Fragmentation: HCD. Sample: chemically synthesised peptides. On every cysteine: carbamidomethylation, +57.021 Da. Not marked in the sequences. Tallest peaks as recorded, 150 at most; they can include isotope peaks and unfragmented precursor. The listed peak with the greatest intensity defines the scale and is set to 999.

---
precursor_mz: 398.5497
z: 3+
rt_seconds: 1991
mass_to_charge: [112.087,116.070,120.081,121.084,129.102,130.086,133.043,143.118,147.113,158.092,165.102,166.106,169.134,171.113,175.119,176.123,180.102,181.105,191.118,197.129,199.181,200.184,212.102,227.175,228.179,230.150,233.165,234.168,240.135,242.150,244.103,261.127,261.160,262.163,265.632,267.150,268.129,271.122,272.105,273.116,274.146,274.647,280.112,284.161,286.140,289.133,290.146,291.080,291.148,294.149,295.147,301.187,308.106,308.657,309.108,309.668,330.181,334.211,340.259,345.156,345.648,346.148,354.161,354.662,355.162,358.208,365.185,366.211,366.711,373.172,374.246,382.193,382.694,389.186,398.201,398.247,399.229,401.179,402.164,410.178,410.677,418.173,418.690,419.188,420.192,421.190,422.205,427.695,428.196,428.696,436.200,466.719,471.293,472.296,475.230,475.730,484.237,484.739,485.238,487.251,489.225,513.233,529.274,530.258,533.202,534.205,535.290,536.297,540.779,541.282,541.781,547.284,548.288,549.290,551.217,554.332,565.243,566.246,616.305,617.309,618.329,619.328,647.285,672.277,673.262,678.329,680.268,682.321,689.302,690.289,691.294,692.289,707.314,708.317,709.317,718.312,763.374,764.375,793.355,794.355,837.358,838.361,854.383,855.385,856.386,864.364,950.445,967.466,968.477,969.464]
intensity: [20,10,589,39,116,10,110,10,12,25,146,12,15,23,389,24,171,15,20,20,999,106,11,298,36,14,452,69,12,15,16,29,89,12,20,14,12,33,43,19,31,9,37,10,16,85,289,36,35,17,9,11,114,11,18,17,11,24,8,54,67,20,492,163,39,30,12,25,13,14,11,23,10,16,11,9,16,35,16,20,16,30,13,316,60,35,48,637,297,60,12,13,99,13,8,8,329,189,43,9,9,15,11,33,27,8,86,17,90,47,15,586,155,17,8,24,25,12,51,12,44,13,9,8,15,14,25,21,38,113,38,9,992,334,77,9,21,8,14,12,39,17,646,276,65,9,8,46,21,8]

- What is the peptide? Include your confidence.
  LLLFCKEDR
Certainty: 99%
Next best: n/a

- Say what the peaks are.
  {"175.119": "y1 +R", "290.146": "y2 +D", "419.188": "y3 +E", "547.284": "y4 +K", "274.146": "y4++", "707.314": "y5 +C", "354.161": "y5++", "854.383": "y6 +F", "427.695": "y6++", "967.466": "y7 +L", "484.237": "y7++", "540.779": "y8++ +L", "227.175": "b2 +LL", "340.259": "b3 +L", "158.092": "y1-NH3", "273.116": "y2-NH3", "401.179": "y3-H2O", "402.164": "y3-NH3", "529.274": "y4-H2O", "530.258": "y4-NH3", "265.632": "y4-NH3++", "689.302": "y5-H2O", "690.289": "y5-NH3", "345.156": "y5-H2O++", "345.648": "y5-NH3++", "837.358": "y6-NH3", "418.690": "y6-H2O++", "950.445": "y7-NH3", "475.230": "y7-H2O++", "199.181": "a2", "233.165": "LF-CO internal", "261.160": "LF internal", "280.112": "FC-CO internal", "289.133": "CK internal", "308.106": "FC internal", "355.162": "KED-H2O internal", "373.172": "KED internal", "374.246": "LLF internal", "418.173": "CKE internal", "421.190": "LFC internal", "436.200": "FCK internal", "533.202": "CKED internal", "565.243": "FCKE internal", "112.087": "immonium R-NH3", "120.081": "immonium F", "133.043": "immonium C(cam)", "121.084": "immonium F iso1", "176.123": "y1 iso1", "200.184": "a2 iso1", "228.179": "b2 iso1", "234.168": "LF-CO internal iso1", "262.163": "LF internal iso1", "274.647": "y4++ iso1", "291.148": "y2 iso1", "309.108": "FC internal iso1", "346.148": "y5-NH3++ iso1", "354.662": "y5++ iso1", "420.192": "y3 iso1", "428.196": "y6++ iso1", "428.696": "y6++ iso2", "475.730": "y7-H2O++ iso1", "484.739": "y7++ iso1", "485.238": "y7++ iso2", "534.205": "CKED internal iso1", "541.282": "y8++ iso1", "541.781": "y8++ iso2", "548.288": "y4 iso1", "549.290": "y4 iso2", "566.246": "FCKE internal iso1", "691.294": "y5-NH3 iso1", "708.317": "y5 iso1", "709.317": "y5 iso2", "838.361": "y6-NH3 iso1", "855.385": "y6 iso1", "856.386": "y6 iso2", "968.477": "y7 iso1"}